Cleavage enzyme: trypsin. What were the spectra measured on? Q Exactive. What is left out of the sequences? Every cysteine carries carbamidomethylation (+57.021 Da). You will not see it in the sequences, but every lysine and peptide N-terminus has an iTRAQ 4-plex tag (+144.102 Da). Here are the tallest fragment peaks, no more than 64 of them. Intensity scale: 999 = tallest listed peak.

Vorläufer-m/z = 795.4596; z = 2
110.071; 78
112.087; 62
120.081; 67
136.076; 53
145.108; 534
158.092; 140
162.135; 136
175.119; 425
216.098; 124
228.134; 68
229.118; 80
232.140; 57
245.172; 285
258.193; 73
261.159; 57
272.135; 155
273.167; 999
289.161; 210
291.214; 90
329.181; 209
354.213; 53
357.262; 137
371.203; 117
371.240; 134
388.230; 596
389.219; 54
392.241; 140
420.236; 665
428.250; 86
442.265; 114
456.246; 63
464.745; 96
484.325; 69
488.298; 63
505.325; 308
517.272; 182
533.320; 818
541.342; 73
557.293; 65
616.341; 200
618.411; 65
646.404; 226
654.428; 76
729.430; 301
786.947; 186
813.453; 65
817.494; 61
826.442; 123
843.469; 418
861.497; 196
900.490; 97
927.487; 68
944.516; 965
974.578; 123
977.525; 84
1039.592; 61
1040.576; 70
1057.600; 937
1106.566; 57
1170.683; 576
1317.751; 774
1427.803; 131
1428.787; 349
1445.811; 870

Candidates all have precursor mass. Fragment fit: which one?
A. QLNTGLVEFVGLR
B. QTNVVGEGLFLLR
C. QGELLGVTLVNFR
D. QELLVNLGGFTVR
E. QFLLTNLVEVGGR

E fits best.

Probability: 99%
Marked peaks: b1 at 273.167; y9 at 944.516; y10 at 1057.600; b3 at 533.320; y12 at 1317.751; b2 at 420.236; y4 at 388.230; y11 at 1170.683; tag ion at 145.108; y1 at 175.119; y8 at 843.469; a3 at 505.325; y7 at 729.430; a1 at 245.172; b4 at 646.404; y3 at 289.161; int(LTN) at 329.181; y6 at 616.341; b6 at 861.497; precursor-NH3²⁺ at 786.947; y5 at 517.272; y3-NH3 at 272.135; y1-NH3 at 158.092; a2 at 392.241; int(TN) at 216.098; b7 at 974.578; y8-NH3 at 826.442; y4-NH3 at 371.203; int(LLTN) at 442.265; int(TNLV) at 428.250; int(VE) at 229.118; y10-NH3 at 1040.576; int(NL) at 228.134; y9-NH3 at 927.487; Imm-F at 120.081; a4 at 618.411; int(NLVE) at 456.246; Imm-R-NH3 at 112.087; y10-H2O at 1039.592; int(FL) at 261.159; y2 at 232.140